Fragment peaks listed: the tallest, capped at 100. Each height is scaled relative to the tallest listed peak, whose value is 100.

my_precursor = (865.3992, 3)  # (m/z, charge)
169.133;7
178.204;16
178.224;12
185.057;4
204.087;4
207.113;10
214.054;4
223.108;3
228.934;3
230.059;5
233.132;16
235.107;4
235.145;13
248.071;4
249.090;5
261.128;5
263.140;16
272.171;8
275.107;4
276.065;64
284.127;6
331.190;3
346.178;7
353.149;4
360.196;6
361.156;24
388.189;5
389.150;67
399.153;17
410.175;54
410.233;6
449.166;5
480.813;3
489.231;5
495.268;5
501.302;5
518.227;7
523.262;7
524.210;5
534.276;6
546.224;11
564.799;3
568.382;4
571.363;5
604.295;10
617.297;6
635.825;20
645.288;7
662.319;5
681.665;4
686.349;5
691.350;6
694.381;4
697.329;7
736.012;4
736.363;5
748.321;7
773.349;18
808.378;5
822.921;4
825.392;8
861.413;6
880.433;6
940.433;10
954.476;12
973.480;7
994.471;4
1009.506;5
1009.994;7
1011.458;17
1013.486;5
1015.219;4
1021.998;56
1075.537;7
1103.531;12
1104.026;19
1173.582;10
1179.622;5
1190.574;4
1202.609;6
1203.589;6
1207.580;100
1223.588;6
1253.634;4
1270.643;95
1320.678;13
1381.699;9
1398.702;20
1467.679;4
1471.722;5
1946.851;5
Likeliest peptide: C(cam)DIYPGEDFVQPPSKIC(cam)VGC(cam)PR - 99%
Elemental formula: C112H172N30O35S3; Matched intensity: 47%; Backbone bonds with an ion: 13 of 21; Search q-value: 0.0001; Source protein: Cystatin kininogen-type domain-containing protein (KNG1, G7MK69); Location: 248-269; Protein's organism: Macaca mulatta; Measured neutral mass: 2593.176 Da
Peak annotations:
248.071 → a2
272.171 → y2
276.065 → b2
284.127 → internal-PGE
361.156 → a3
389.150 → b3
399.153 → internal-PGED
449.166 → internal-GEDF
489.231 → y4
546.224 → internal-PGEDF
635.825 → y11++
645.288 → internal-PGEDFV
691.350 → y12-NH3++
748.321 → y6
822.921 → y14++
861.413 → y7
880.433 → y15++
973.480 → y17++
1013.486 → y18-NH3++
1021.998 → y18++
1103.531 → y19++
1104.026 → y19++ 13C
1173.582 → y10
1253.634 → y11-NH3
1270.643 → y11
1381.699 → y12-NH3
1398.702 → y12

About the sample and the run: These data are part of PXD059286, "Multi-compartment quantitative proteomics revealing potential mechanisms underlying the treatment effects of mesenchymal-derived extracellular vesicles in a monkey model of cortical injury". Sample origin: Macaca mulatta. Experimental condition: material: depleted plasma; health: cortical injury of primary motor cortex; time: 14 days after injury (before second infusion). Enzyme: trypsin. MS/MS on Orbitrap Fusion Lumos, fragmentation by HCD.